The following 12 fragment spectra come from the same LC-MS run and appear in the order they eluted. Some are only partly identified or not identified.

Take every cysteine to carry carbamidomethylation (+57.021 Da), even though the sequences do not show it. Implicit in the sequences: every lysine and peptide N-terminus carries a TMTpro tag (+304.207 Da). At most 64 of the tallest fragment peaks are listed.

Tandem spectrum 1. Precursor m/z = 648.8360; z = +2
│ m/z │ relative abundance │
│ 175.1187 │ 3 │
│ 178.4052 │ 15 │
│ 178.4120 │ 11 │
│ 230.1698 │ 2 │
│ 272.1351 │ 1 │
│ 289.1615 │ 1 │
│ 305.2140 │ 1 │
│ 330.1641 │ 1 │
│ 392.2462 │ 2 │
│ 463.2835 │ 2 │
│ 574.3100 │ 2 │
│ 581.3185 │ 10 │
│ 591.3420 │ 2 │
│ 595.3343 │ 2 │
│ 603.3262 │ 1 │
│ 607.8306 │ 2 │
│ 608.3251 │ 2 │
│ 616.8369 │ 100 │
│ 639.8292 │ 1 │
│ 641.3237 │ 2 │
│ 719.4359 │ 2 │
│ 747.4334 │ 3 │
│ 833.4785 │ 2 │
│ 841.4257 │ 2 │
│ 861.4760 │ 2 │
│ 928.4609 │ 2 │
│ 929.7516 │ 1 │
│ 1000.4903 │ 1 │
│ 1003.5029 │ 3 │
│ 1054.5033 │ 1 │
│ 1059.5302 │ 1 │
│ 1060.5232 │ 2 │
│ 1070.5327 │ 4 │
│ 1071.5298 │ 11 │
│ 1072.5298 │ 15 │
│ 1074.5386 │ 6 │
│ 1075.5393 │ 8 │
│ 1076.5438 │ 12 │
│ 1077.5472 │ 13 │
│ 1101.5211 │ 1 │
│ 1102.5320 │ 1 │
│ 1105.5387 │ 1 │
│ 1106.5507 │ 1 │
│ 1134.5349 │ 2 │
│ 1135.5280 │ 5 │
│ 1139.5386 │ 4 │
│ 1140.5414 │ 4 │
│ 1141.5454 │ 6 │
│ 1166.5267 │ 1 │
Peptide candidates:
1. SAQGVNM(ox)NR: very likely
Error: -0.2 ppm
Matched peaks: 616.8369 is prec-CH4SO 2+; 747.4334 is b5; 175.1187 is y1; 861.4760 is b6; 833.4785 is a6; 591.3420 is b3; 392.2462 is b1; 574.3100 is b3-NH3; 719.4359 is a5; 841.4257 is y8-CH4SO; 463.2835 is b2; 289.1615 is y2; 272.1351 is y2-NH3; 639.8292 is prec-H2O 2+; 305.2140 is intact tag

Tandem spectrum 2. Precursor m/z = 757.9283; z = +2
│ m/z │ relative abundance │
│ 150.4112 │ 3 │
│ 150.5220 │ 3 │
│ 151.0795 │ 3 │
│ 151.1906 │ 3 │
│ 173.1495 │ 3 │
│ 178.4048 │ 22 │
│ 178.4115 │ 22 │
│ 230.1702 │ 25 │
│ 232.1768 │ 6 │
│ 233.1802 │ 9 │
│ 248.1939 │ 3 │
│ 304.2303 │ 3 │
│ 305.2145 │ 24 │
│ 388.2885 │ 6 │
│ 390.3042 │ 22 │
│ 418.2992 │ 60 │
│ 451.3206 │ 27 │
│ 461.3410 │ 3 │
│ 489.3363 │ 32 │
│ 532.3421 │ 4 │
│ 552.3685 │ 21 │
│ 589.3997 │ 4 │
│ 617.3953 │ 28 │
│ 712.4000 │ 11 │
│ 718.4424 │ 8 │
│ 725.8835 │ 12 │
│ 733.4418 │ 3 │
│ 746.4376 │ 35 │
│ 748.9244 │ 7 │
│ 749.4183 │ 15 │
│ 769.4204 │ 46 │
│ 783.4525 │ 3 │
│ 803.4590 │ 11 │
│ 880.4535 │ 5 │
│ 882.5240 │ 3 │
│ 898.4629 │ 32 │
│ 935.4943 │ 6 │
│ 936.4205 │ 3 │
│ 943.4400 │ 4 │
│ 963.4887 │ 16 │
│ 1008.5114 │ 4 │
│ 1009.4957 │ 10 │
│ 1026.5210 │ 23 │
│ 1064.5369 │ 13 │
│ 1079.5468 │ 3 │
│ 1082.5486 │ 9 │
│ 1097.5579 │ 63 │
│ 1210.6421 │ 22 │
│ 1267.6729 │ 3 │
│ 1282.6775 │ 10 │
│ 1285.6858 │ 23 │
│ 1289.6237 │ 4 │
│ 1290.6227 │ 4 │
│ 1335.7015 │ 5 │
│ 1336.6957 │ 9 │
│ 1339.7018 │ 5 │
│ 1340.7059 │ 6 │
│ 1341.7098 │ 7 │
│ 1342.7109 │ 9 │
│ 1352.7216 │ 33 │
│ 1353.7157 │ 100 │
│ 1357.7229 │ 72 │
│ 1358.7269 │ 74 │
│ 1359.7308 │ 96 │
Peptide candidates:
1. LAQEGCTK: near certain
Error: +0.1 ppm
Species: Homo sapiens
Matched peaks: 1097.5579 is y7; 418.2992 is b1; 769.4204 is y4; 746.4376 is b4; 898.4629 is y5; 489.3363 is b2; 617.3953 is b3; 451.3206 is y1; 305.2145 is intact tag; 1026.5210 is y6; 390.3042 is a1; 552.3685 is y2; 963.4887 is b6; 749.4183 is prec-NH3 2+; 1064.5369 is b7; 712.4000 is y3; 803.4590 is b5; 1009.4957 is y6-NH3; 718.4424 is a4; 748.9244 is prec-H2O 2+; 935.4943 is a6; 880.4535 is y5-H2O; 1008.5114 is y6-H2O; 589.3997 is a3; 1079.5468 is y7-H2O; 461.3410 is a2

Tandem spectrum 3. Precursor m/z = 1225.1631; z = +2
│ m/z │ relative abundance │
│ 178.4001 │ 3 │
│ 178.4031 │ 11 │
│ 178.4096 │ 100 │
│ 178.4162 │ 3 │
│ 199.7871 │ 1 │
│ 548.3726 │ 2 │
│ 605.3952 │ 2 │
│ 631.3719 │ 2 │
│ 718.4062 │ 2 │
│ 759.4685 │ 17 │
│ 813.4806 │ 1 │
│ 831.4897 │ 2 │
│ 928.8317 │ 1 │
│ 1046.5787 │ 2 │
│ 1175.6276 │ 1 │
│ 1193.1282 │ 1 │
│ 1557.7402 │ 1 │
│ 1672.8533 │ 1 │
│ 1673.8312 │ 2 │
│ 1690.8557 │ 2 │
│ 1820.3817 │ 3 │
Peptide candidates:
1. PTQSISQENTNSVPGGPK: very likely
Error: +0.4 ppm
Species: Homo sapiens
Matched peaks: 759.4685 is y5; 831.4897 is b5; 718.4062 is b4; 1673.8312 is b13-NH3; 548.3726 is y2; 1690.8557 is b13; 605.3952 is y3; 631.3719 is b3; 1046.5787 is b7; 1175.6276 is b8; 1672.8533 is b13-H2O; 813.4806 is b5-H2O

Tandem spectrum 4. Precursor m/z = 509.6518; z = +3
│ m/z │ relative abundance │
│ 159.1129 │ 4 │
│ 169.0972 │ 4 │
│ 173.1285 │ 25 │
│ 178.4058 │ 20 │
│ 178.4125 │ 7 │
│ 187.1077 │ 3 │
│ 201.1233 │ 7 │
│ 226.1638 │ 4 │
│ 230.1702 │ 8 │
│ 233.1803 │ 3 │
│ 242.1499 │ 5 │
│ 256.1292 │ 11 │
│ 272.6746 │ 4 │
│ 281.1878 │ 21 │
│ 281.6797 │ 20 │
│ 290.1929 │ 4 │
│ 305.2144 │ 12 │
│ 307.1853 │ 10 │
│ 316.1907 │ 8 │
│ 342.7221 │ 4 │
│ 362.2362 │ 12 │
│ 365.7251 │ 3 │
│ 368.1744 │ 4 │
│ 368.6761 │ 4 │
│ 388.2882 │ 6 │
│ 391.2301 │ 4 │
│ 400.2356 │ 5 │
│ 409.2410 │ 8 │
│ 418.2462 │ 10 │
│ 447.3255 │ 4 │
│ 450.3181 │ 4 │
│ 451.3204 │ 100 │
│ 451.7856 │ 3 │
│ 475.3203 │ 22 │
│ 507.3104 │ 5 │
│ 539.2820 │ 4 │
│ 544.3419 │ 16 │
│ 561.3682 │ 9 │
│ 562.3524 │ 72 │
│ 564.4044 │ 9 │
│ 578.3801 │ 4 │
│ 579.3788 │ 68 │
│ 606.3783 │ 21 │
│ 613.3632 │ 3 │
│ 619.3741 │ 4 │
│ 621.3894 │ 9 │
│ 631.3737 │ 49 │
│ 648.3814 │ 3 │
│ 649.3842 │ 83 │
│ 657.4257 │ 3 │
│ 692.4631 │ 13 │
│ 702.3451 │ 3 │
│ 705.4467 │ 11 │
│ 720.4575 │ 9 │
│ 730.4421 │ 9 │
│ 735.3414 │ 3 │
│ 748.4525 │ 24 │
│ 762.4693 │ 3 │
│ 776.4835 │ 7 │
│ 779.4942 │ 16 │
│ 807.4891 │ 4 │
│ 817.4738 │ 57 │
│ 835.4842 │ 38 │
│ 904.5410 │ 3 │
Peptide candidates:
1. ISTVELQK with an M+1 precursor: toss-up
Matched peaks: 451.3204 is y1; 562.3524 is y2-NH3; 579.3788 is y2; 606.3783 is b3; 281.6797 is y2-NH3 2+; 692.4631 is y3; 305.2144 is intact tag; 705.4467 is b4; 561.3682 is y2-H2O; 578.3801 is a3; 290.1929 is y2 2+; 226.1638 is y1 2+; 451.7856 is y5-H2O 2+

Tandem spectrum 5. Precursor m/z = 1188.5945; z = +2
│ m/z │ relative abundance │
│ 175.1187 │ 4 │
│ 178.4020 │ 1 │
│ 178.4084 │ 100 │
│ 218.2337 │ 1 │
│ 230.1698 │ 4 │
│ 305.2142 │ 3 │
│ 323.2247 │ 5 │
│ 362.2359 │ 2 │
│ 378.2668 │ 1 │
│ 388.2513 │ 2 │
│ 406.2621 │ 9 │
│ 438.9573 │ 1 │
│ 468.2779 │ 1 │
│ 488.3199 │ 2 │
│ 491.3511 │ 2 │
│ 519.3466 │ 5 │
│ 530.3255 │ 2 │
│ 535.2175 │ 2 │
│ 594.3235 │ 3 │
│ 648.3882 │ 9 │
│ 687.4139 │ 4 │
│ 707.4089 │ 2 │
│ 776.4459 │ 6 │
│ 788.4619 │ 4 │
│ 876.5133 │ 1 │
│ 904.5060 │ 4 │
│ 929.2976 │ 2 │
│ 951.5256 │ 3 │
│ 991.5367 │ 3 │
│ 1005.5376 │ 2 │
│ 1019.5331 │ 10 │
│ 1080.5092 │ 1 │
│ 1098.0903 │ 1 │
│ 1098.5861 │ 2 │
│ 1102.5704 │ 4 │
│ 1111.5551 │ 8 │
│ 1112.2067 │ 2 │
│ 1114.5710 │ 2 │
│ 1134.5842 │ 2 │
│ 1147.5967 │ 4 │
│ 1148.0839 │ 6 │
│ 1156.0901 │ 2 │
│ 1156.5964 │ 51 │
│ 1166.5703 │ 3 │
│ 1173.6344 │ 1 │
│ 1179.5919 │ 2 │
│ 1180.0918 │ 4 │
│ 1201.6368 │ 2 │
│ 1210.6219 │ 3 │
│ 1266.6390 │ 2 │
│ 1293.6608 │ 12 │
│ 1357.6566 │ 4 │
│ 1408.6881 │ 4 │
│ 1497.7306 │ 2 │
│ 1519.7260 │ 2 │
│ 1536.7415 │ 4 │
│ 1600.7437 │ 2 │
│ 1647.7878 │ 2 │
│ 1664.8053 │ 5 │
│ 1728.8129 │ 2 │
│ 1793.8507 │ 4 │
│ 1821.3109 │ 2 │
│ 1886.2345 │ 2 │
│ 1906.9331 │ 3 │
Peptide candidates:
1. TLEQQDM(ox)VCYTAQTLVR: near certain
Error: -1.7 ppm
Species: Homo sapiens
Matched peaks: 1156.5964 is prec-CH4SO 2+; 1293.6608 is y11-CH4SO; 1019.5331 is b6; 648.3882 is b3; 406.2621 is b1; 1111.5551 is y9; 776.4459 is b4; 519.3466 is b2; 1664.8053 is y14-CH4SO; 1180.0918 is prec-NH3 2+; 904.5060 is b5; 1408.6881 is y12-CH4SO; 1536.7415 is y13-CH4SO; 687.4139 is y6; 1102.5704 is b7-CH4SO; 1793.8507 is y15-CH4SO; 788.4619 is y7; 1357.6566 is y11; 175.1187 is y1; 951.5256 is y8; 305.2142 is intact tag; 1210.6219 is y10; 1906.9331 is y16-CH4SO; 991.5367 is a6; 1166.5703 is b7; 488.3199 is y4; 491.3511 is a2; 1179.5919 is prec-H2O 2+; 1600.7437 is y13; 1728.8129 is y14; 1201.6368 is b8-CH4SO; 876.5133 is a5; 378.2668 is a1

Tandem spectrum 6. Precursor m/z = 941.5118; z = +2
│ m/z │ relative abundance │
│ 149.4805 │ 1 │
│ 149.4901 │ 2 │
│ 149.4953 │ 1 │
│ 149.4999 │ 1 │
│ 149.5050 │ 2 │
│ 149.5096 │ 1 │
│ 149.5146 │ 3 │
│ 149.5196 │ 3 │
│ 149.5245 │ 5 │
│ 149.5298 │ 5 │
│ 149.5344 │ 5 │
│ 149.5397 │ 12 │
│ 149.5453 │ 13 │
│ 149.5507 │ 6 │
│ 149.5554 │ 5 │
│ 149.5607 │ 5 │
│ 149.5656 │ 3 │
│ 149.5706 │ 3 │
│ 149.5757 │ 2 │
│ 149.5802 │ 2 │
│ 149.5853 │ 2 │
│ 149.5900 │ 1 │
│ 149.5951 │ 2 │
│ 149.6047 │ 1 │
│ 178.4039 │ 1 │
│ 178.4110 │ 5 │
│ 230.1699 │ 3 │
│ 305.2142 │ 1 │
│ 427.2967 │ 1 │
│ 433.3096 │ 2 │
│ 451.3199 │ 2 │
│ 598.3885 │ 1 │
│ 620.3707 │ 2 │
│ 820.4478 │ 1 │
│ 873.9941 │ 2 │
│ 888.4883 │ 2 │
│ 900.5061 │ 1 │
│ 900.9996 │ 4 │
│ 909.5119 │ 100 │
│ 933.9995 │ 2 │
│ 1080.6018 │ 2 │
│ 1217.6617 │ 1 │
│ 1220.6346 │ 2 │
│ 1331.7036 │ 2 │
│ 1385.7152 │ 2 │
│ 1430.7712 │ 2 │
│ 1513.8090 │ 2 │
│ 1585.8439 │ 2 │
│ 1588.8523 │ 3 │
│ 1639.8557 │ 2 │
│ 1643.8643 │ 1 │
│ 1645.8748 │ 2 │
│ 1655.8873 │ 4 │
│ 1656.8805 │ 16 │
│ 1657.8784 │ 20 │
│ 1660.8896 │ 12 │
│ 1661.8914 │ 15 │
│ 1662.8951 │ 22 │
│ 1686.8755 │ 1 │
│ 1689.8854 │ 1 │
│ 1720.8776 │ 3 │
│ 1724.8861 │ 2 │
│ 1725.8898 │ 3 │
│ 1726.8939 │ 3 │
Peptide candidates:
1. M(ox)VNHFIAEFK with a sodium ion in place of a proton (+21.982 Da) (unlocalised): toss-up
Matched peaks: 909.5119 is prec-CH4SO 2+; 1220.6346 is b8-CH4SO; 1430.7712 is y9; 1331.7036 is y8; 451.3199 is y1; 1080.6018 is y6; 433.3096 is y1-H2O; 305.2142 is intact tag; 598.3885 is y2; 1217.6617 is y7; 820.4478 is y4

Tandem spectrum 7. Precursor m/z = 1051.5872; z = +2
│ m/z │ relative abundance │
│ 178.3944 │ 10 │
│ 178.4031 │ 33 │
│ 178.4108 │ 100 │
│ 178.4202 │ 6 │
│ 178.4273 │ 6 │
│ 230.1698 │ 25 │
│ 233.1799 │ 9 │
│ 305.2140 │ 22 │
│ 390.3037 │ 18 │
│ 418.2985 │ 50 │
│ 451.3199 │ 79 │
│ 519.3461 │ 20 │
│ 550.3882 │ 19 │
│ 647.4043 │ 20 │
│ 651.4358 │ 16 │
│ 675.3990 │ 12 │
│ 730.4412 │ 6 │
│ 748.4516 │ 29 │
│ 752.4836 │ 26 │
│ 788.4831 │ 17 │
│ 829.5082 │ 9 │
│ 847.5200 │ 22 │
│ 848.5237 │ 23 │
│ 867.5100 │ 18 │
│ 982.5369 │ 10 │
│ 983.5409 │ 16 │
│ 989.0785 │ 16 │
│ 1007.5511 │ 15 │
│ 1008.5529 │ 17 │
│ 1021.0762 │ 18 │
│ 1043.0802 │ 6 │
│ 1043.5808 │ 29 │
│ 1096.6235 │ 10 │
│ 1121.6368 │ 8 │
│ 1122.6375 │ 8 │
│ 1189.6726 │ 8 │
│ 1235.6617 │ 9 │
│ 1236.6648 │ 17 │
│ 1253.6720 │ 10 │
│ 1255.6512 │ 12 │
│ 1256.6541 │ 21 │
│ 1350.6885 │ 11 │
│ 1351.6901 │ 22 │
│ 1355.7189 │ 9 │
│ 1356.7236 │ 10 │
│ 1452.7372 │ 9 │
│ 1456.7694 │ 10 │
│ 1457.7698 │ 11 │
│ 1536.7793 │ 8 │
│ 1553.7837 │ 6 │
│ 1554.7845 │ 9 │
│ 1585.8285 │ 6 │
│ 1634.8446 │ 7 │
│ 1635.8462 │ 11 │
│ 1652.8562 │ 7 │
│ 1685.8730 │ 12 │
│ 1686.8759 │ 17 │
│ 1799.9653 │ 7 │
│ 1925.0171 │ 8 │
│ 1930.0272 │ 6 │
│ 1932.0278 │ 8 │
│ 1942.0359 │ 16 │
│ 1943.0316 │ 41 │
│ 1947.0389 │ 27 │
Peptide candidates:
1. LTQTVCLDDTTVK: near certain
Error: +0.6 ppm
Matched peaks: 451.3199 is y1; 418.2985 is b1; 748.4516 is b4; 752.4836 is y4; 848.5237 is b5 iso1; 847.5200 is b5; 305.2140 is intact tag; 519.3461 is b2; 647.4043 is b3; 550.3882 is y2; 390.3037 is a1; 867.5100 is y5; 1008.5529 is b6 iso1; 651.4358 is y3; 1007.5511 is b6; 1255.6512 is y8; 1350.6885 is b9; 982.5369 is y6; 1235.6617 is b8; 829.5082 is b5-H2O; 1043.0802 is prec-NH3 2+; 730.4412 is b4-H2O

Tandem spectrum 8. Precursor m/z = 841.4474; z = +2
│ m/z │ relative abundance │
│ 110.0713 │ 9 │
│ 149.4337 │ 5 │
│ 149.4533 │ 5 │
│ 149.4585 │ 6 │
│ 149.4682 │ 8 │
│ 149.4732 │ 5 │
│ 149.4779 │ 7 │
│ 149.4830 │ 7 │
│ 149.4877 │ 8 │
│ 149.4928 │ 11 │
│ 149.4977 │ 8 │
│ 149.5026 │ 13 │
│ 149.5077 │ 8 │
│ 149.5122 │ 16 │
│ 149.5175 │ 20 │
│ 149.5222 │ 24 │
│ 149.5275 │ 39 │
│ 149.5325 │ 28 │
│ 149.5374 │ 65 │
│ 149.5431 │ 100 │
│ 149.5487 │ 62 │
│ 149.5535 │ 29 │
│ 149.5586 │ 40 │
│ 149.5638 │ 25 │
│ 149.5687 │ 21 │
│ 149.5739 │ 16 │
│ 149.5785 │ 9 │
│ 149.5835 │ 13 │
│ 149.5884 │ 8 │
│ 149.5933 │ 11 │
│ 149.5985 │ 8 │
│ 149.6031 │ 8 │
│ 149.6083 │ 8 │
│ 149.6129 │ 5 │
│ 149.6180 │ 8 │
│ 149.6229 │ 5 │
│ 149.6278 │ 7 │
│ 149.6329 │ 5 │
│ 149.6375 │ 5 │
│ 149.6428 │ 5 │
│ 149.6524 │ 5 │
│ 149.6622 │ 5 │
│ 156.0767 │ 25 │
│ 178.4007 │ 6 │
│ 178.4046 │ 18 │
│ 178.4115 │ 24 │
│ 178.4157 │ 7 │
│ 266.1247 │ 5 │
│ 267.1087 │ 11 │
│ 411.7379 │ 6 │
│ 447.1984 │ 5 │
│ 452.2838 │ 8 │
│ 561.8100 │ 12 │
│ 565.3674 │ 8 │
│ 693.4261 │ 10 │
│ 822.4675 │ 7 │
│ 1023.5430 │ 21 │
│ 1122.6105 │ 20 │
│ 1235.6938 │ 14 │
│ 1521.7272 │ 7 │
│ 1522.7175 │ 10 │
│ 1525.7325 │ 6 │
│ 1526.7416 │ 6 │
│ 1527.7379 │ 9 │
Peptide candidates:
1. FLQESNVLYQH: very likely
Error: +0.4 ppm
Species: Homo sapiens
Matched peaks: 156.0767 is y1; 1023.5430 is b6; 1122.6105 is b7; 1235.6938 is b8; 267.1087 is y2-NH3; 693.4261 is b3; 110.0713 is imm H; 565.3674 is b2; 452.2838 is b1; 822.4675 is b4; 266.1247 is y2-H2O; 447.1984 is y3

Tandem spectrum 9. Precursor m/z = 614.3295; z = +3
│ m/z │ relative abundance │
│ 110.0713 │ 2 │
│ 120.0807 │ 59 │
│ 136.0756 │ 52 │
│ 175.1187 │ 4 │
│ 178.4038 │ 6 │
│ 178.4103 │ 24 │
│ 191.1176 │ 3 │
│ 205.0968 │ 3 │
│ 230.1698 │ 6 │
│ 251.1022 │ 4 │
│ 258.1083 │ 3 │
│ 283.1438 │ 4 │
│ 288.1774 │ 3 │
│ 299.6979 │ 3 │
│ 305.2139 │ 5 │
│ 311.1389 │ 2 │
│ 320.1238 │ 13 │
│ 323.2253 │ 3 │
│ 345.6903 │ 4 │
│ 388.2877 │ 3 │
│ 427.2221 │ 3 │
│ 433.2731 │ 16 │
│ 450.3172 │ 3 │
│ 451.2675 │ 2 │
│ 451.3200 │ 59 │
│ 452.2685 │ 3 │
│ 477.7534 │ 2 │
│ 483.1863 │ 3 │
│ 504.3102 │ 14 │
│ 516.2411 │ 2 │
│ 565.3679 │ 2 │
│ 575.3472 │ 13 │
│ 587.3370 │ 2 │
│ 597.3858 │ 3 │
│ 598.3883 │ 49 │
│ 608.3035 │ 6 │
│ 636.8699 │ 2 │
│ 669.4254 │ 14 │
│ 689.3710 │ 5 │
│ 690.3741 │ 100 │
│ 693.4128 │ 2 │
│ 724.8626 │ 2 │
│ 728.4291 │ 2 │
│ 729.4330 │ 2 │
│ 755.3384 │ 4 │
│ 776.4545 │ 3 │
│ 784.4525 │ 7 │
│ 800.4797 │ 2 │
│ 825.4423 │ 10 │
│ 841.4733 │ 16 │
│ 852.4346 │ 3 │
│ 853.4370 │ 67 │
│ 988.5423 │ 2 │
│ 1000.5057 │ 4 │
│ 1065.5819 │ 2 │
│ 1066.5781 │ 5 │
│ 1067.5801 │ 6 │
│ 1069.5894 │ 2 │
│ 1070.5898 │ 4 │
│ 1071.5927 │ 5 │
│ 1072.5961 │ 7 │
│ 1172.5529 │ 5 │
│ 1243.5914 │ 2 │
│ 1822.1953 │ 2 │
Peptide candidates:
1. QAADYFGDAFK: near certain
Error: +0.8 ppm
Species: Homo sapiens
Matched peaks: 690.3741 is b4; 853.4370 is b5; 451.3200 is y1; 120.0807 is imm F; 136.0756 is imm Y; 598.3883 is y2; 841.4733 is y5; 433.2731 is b1; 504.3102 is b2; 669.4254 is y3; 575.3472 is b3; 320.1238 is internal FGD; 825.4423 is a5; 784.4525 is y4; 1172.5529 is b8; 305.2139 is intact tag; 283.1438 is internal YF-CO; 1000.5057 is b6; 483.1863 is internal DYFG; 299.6979 is y2 2+; 258.1083 is internal AAD; 205.0968 is internal FG; 311.1389 is internal YF; 1243.5914 is b9; 988.5423 is y6

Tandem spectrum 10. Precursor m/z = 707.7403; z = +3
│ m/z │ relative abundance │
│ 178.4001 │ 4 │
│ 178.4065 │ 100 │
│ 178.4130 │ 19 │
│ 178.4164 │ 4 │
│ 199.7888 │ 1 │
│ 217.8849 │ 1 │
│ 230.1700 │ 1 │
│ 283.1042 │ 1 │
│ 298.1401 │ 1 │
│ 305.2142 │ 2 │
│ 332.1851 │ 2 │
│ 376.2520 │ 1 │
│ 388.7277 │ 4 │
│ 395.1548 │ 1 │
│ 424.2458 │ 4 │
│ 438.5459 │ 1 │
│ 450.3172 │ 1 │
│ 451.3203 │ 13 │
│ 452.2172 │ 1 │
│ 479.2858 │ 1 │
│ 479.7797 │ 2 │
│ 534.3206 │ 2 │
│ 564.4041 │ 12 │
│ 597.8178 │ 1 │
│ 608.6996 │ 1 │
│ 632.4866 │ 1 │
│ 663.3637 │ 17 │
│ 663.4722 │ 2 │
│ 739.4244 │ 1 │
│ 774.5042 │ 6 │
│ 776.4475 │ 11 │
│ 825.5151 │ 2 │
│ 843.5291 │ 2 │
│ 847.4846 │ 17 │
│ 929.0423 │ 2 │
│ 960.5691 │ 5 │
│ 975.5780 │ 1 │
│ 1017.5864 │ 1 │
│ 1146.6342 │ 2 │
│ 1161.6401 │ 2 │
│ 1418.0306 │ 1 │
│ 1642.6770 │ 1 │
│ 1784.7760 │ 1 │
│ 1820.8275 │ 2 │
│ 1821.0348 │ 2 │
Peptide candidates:
1. ASAELALGENSE(-h2o)VLK: likely
2. ASAELALGENS(-h2o)EVLK: long shot
Species: Homo sapiens
Matched peaks, assuming the first: 847.4846 is b6; 663.3637 is b4; 451.3203 is y1; 564.4041 is y2; 776.4475 is b5; 774.5042 is y4; 960.5691 is b7; 663.4722 is y3; 479.7797 is y6-NH3 2+; 534.3206 is b3; 1146.6342 is b9; 843.5291 is y5-H2O; 305.2142 is intact tag; 1161.6401 is y8; 298.1401 is internal SE(-h2o)V; 479.2858 is y6-H2O 2+; 975.5780 is y6; 376.2520 is b1; 1017.5864 is b8

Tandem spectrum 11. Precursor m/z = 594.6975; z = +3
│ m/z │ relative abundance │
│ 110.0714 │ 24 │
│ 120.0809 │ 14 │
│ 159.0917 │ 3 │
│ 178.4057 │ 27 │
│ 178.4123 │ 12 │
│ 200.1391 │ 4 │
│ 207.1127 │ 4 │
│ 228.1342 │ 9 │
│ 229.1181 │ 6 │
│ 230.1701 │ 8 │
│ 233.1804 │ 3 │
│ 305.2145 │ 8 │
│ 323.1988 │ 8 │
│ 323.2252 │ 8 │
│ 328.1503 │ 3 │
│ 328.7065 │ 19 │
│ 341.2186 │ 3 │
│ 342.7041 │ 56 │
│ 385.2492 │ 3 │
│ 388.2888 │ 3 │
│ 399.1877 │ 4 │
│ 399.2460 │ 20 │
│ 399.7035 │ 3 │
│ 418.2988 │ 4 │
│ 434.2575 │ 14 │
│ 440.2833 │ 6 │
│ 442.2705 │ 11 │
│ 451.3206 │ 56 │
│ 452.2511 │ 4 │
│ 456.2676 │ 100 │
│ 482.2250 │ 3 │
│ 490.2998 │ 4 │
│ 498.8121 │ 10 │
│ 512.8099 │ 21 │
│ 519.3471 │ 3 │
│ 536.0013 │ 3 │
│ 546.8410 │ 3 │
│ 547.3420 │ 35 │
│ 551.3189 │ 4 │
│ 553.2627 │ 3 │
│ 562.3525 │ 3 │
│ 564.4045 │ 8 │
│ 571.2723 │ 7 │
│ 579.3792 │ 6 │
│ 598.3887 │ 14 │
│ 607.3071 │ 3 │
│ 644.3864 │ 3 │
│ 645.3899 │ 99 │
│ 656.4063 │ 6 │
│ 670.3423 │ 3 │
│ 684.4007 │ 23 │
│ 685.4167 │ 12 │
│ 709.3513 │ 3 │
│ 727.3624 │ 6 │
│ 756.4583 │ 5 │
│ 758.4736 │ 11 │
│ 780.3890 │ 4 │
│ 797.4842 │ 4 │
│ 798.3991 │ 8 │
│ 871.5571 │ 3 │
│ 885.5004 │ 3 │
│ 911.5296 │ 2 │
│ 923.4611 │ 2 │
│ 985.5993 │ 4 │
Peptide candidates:
1. ELHINLIPN(-nh3)K: likely
Matched peaks: 456.2676 is b5 2+; 645.3899 is y3; 451.3206 is y1; 342.7041 is b3 2+; 547.3420 is b2; 110.0714 is imm H; 684.4007 is b3; 512.8099 is b6 2+; 399.2460 is b4 2+; 434.2575 is b1; 758.4736 is y4; 228.1342 is internal IN; 305.2145 is intact tag; 323.1988 is y3 2+; 656.4063 is a3; 797.4842 is b4; 200.1391 is internal IN-CO; 985.5993 is y6; 341.2186 is internal INL; 519.3471 is a2; 871.5571 is y5; 911.5296 is b5

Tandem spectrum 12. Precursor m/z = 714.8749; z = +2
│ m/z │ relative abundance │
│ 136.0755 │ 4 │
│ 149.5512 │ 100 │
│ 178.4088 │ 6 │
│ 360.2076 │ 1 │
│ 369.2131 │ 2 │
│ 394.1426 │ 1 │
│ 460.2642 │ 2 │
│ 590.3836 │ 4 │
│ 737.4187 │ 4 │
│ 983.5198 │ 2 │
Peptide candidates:
1. ATLM(ox)YTYVF: likely
Matched peaks: 590.3836 is b3; 136.0755 is imm Y; 737.4187 is b4; 983.5198 is b6-H2O

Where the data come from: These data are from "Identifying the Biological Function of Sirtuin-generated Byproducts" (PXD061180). Derived from Homo sapiens. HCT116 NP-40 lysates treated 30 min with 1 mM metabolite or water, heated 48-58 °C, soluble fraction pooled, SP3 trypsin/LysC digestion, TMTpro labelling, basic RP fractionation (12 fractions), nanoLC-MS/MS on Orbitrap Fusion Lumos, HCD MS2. Protease for the digest: trypsin. The peptide ions were fragmented by HCD; the mass spectrometer was Orbitrap Fusion Lumos.